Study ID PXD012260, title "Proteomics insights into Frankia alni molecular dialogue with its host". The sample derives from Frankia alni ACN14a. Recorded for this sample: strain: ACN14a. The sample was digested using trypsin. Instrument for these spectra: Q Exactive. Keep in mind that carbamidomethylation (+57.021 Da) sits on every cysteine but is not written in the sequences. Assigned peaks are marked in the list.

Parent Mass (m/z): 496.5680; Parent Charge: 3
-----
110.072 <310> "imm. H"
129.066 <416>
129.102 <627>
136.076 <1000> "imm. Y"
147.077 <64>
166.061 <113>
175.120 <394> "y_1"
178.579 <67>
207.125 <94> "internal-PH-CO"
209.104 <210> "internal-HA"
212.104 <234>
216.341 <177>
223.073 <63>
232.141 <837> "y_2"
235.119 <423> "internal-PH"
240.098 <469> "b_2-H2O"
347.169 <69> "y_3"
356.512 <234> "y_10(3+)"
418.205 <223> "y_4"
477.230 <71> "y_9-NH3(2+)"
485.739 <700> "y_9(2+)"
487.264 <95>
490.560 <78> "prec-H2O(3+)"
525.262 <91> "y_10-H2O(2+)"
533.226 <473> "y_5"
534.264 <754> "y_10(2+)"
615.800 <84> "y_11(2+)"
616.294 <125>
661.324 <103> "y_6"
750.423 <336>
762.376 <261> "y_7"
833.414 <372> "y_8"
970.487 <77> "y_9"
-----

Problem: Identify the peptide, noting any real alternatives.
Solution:
* EQYPHATKDADGR (0.99)